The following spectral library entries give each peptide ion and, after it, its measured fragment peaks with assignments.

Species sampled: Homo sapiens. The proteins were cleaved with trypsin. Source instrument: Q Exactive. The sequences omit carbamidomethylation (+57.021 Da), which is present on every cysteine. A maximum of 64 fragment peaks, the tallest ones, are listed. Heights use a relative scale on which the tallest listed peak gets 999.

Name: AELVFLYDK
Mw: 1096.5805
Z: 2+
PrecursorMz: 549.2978
mz: [120.081, 129.102, 130.086, 136.076, 141.102, 143.118, 147.113, 155.081, 171.113, 173.092, 173.128, 175.119, 182.081, 185.165, 191.081, 201.087, 201.123, 213.160, 215.139, 226.118, 233.165, 247.144, 249.160, 262.140, 279.134, 286.176, 294.181, 306.838, 312.155, 314.170, 328.183, 360.140, 360.230, 372.154, 378.202, 392.180, 400.859, 401.195, 422.590, 425.204, 434.168, 458.258, 496.236, 538.286, 685.353, 784.427, 897.509]
I: [45, 30, 13, 29, 13, 11, 32, 28, 13, 86, 23, 20, 16, 57, 12, 159, 56, 32, 17, 12, 34, 27, 17, 68, 75, 11, 62, 10, 11, 67, 11, 20, 94, 19, 14, 27, 69, 21, 26, 251, 25, 32, 40, 200, 999, 449, 487]
ann: ["imm(F)", "y1-H2O", "y1-NH3", "imm(Y)", null, null, "y1", null, null, "a2", null, null, null, "int(LV-CO)", null, "b2", null, "int(LV)", null, null, null, "int(VF)", null, "y2", null, "a3", null, null, null, "b3", null, null, "int(LVF)", null, null, "int(LYD)", null, null, null, "y3", null, null, null, "y4", "y5", "y6", "y7"]
Certainty: 99%

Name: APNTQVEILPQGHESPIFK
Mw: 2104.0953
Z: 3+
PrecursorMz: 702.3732
mz: [120.081, 171.076, 256.166, 284.161, 294.182, 304.162, 317.182, 322.188, 342.204, 361.153, 375.171, 402.216, 418.172, 429.212, 458.230, 474.245, 504.321, 541.225, 549.244, 570.291, 591.356, 611.318, 626.839, 629.326, 636.278, 660.385, 669.325, 685.344, 720.396, 740.357, 815.390, 837.411, 857.401, 914.476, 928.476, 1139.582]
I: [16, 15, 15, 19, 30, 20, 16, 12, 10, 11, 11, 11, 38, 17, 17, 16, 21, 35, 17, 242, 38, 23, 30, 37, 40, 76, 31, 44, 38, 68, 131, 167, 598, 171, 185, 999]
ann: ["imm(F)", null, null, null, "y2", null, null, null, "int(VEI)", null, null, null, null, null, null, null, "y4", null, "int(PQGHE)", "y10++", "y5", "b6", "y11++", null, "int(PQGHES)", null, "int(PNTQVE)", null, "y6", "b7", null, null, null, "y8", null, "y10"]
Certainty: 99%

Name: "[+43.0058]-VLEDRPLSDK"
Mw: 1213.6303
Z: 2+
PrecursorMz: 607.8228
mz: [120.081, 129.102, 130.086, 136.076, 143.082, 147.113, 175.119, 185.165, 211.144, 213.160, 231.114, 249.123, 249.161, 256.165, 258.145, 262.140, 328.130, 349.172, 358.208, 404.251, 415.722, 480.244, 514.260, 533.296, 536.785, 559.309, 565.330, 569.304, 581.262, 586.319, 599.310, 632.363, 639.309, 656.336, 715.410, 813.381, 821.446, 830.431, 852.447, 926.458, 938.458, 941.468, 944.472, 959.480, 1025.529, 1051.506, 1068.524, 1072.566]
I: [10, 22, 23, 18, 36, 34, 11, 19, 11, 10, 13, 25, 10, 20, 16, 30, 12, 41, 23, 20, 21, 28, 23, 52, 188, 68, 17, 39, 36, 256, 251, 105, 40, 37, 176, 169, 86, 383, 103, 240, 265, 304, 141, 858, 162, 355, 213, 999]
ann: [null, "y1-H2O", "y1-NH3", null, "b1", "y1", null, null, "int(PL)", null, null, null, null, "b2", null, "y2", null, "y3", "y6++", null, "y7++", "y8++", "int(LEDR)", null, "y9++", "y5", null, null, null, null, "prec-NH3++", null, "b5-NH3", "b5", "y6", null, null, "y7", null, null, null, "y8-H2O", null, "y8", null, "b9-NH3", "b9", "y9"]
Certainty: 85%

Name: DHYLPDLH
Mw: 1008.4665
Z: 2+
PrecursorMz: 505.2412
mz: [120.081, 129.103, 130.086, 133.043, 136.076, 147.113, 156.077, 157.097, 166.062, 171.149, 173.129, 175.119, 178.054, 179.049, 180.076, 183.113, 199.181, 201.124, 208.072, 211.010, 213.087, 216.099, 217.137, 225.098, 227.175, 236.067, 244.166, 246.086, 248.070, 249.160, 251.150, 253.093, 260.198, 262.669, 269.161, 276.065, 277.155, 288.171, 299.063, 301.129, 326.172, 326.905, 366.178, 384.189, 389.150, 396.205, 398.146, 416.157, 418.996, 426.245, 442.208, 444.262, 461.316, 463.232, 481.242, 483.305, 519.254, 525.303, 529.243, 594.326, 632.338, 732.405, 747.380, 757.391]
I: [37, 63, 35, 10, 117, 67, 402, 26, 29, 22, 29, 63, 22, 12, 13, 11, 58, 13, 21, 38, 75, 11, 62, 123, 27, 93, 33, 33, 28, 133, 74, 756, 81, 14, 262, 45, 113, 39, 36, 46, 176, 97, 31, 52, 129, 47, 155, 999, 104, 54, 64, 105, 179, 100, 728, 101, 219, 221, 195, 182, 298, 515, 439, 190]
ann: [null, null, null, null, "imm(Y)", null, "y1", null, null, null, null, null, null, null, null, null, null, null, null, null, "int(PD)", null, null, "a2", null, null, null, null, null, "int(YL-CO)", "y2-H2O", "b2", null, null, "y2", null, "int(YL)", null, null, "int(HY)", "int(LPD)", null, "y3-H2O", "y3", null, null, "b3-H2O", "b3", null, null, null, null, null, "y4-H2O", "y4", null, null, null, "b4", "y5", null, null, null, "y6"]
Certainty: 99%